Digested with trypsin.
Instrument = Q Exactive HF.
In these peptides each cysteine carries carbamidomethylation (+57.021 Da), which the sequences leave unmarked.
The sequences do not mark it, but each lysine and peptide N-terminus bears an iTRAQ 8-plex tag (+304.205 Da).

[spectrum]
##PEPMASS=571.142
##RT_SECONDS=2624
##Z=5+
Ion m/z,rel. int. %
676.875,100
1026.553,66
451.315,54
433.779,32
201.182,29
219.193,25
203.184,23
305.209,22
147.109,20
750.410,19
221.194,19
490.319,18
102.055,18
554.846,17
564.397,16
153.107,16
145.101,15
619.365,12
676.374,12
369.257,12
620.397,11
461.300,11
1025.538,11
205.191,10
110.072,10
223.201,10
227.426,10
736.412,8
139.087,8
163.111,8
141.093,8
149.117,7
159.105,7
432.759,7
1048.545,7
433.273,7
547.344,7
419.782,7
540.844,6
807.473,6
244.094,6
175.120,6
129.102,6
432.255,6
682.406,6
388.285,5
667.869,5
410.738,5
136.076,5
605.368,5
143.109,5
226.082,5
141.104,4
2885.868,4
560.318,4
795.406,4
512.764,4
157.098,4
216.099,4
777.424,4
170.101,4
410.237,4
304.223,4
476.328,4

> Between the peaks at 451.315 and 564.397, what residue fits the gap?
Observed difference: 113.082. Matching residue: leucine or isoleucine (L/I). Residue mass: 113.084.

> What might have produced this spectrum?
KELEEDFIKNELK (prob. 0.99)

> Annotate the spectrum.
immonium E (102.06), whole tag (305.21), b1^2+ (369.26), b2^2+ (433.78), y1 (451.32), b3^2+ (490.32), b4^2+ (554.85), y2 (564.40), b5^2+ (619.37), y5^2+ (620.40), b6-H2O^2+ (667.87), b6^2+ (676.88), b9^3+ (682.41), b7^2+ (750.41), y4 (807.47)